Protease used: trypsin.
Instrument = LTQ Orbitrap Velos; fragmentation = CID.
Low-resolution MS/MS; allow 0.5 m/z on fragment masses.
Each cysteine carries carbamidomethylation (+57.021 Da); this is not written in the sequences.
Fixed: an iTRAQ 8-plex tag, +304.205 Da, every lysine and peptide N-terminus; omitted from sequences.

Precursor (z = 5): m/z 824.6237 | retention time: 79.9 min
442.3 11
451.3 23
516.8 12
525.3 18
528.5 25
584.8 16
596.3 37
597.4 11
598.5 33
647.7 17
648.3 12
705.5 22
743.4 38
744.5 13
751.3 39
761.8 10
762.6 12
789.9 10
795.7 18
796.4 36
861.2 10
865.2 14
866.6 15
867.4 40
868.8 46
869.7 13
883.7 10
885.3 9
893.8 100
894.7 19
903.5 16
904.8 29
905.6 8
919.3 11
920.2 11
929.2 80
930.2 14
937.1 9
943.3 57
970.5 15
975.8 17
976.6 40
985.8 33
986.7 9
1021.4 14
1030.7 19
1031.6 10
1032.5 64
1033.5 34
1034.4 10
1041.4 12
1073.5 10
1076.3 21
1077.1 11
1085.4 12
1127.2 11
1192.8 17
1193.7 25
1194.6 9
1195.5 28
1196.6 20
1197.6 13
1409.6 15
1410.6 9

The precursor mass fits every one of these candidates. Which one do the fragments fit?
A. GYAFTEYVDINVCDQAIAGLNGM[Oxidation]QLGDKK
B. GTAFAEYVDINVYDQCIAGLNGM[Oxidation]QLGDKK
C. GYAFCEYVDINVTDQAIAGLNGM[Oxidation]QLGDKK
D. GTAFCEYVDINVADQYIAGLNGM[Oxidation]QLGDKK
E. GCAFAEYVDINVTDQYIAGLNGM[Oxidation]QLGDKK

The answer is GYAFCEYVDINVTDQAIAGLNGM[Oxidation]QLGDKK, option C.

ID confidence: 0.90
Ions assigned:
1032.5  b6
976.6  b14^2
743.4  b4
596.3  b3
1033.5  b6 iso1
598.5  b7^2
1195.5  b7
528.5  y4^2
451.3  y1
525.3  b2
795.7  y17^3
1192.8  y17^2
584.8  y5^2
903.5  b5
866.6  y2-17 or y19^3
1409.6  b9
744.5  b4 iso1
597.4  b3 iso1
883.7  y2
1410.6  b9 iso1